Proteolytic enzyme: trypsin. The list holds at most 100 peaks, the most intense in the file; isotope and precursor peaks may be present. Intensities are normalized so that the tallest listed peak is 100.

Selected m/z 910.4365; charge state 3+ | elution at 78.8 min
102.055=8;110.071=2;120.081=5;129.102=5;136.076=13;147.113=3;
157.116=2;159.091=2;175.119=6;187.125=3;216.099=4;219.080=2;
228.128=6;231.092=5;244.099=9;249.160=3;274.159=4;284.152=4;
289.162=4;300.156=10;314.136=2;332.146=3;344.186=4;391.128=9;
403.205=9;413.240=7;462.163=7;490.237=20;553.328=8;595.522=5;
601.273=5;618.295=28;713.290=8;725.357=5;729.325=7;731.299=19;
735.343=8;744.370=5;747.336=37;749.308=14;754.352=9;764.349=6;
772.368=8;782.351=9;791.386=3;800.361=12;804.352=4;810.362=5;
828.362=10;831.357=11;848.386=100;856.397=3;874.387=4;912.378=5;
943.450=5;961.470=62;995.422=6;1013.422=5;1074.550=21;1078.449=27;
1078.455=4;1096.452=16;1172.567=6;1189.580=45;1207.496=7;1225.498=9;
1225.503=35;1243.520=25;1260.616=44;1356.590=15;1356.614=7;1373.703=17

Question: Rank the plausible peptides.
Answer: NEM[Oxidation]ASTVYTTELLADLITEQSNNR 0.99

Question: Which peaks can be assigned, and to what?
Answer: 175.119: y1 +R, 289.162: y2 +N, 403.205: y3 +N, 490.237: y4 +S, 618.295: y5 +Q, 747.336: y6 +E, 848.386: y7 +T, 961.470: y8 +I, 1074.550: y9 +L, 1189.580: y10 +D, 1260.616: y11 +A, 1373.703: y12 +L, 391.128: b3 +NEM[Oxidation], 462.163: b4 +A, 749.308: b7 +STV, 912.378: b8 +Y, 1013.422: b9 +T, 1243.520: b11 +TE, 1356.590: b12 +L, 601.273: y5-NH3, 729.325: y6-H2O, 831.357: y7-NH3, 943.450: y8-H2O, 731.299: b7-H2O, 995.422: b9-H2O, 1096.452: b10-H2O, 1225.503: b11-H2O, 216.099: a2, 219.080: internal-M[Oxidation]A, 300.156: internal-LAD, 314.136: internal-TTE-H2O, 332.146: internal-TTE, 413.240: internal-LLAD, 102.055: imm(E), 136.076: imm(Y)

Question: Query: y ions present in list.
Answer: y1, y2, y3, y4, y5, y6, y7, y8, y9, y10, y11 and y12.

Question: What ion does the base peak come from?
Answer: The ion y7 accounts for m/z 848.386: the last 7 residues (TEQSNNR), charge 1+.

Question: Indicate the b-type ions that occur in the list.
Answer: b3, b4, b7, b8, b9, b11 and b12.

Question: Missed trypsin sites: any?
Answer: It has none.